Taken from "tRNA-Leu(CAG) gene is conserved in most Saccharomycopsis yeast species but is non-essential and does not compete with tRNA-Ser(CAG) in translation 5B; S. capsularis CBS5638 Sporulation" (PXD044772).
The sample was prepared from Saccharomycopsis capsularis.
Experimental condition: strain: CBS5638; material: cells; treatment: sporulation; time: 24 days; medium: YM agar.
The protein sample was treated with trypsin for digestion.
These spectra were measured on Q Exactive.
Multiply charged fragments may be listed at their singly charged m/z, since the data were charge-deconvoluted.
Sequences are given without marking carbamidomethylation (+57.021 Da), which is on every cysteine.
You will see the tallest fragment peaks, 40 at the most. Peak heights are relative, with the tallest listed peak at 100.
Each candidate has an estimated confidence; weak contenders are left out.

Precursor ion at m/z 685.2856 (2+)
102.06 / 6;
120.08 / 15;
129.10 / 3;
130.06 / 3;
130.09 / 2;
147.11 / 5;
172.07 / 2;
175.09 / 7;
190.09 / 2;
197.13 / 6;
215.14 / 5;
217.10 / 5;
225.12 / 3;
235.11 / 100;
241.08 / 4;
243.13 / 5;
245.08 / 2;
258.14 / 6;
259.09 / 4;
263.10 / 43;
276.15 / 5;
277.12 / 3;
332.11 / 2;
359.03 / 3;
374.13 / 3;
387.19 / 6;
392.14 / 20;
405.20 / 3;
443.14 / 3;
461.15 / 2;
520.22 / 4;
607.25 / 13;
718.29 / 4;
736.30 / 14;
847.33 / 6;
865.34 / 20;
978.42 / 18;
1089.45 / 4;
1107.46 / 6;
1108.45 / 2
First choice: DFELEESDEEK
Match probability: 99%
Modifications: none; Elemental formula: C57H84N12O27; Calculated monoisotopic mass: 1368.5569 Da; Precursor mass error: -0.2 ppm; Intensity explained: 91%; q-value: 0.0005; Neutral mass: 1368.557 Da; Stretches of unproven order: D1-F2
Ion assignments: 147.11 -> y1; 276.15 -> y2; 405.20 -> y3; 520.22 -> y4; 607.25 -> y5; 736.30 -> y6; 865.34 -> y7; 978.42 -> y8; 1107.46 -> y9; 263.10 -> b2; 392.14 -> b3; 129.10 -> y1-H2O; 130.09 -> y1-NH3; 258.14 -> y2-H2O; 387.19 -> y3-H2O; 718.29 -> y6-H2O; 847.33 -> y7-H2O; 1089.45 -> y9-H2O; 374.13 -> b3-H2O; 235.11 -> a2; 215.14 -> int(EL-CO); 225.12 -> int(EL-H2O); 241.08 -> int(EE-H2O); 243.13 -> int(EL); 245.08 -> int(DE); 259.09 -> int(EE); 277.12 -> int(FE); 332.11 -> int(ESD); 461.15 -> int(EESD); 102.06 -> imm(E); 120.08 -> imm(F)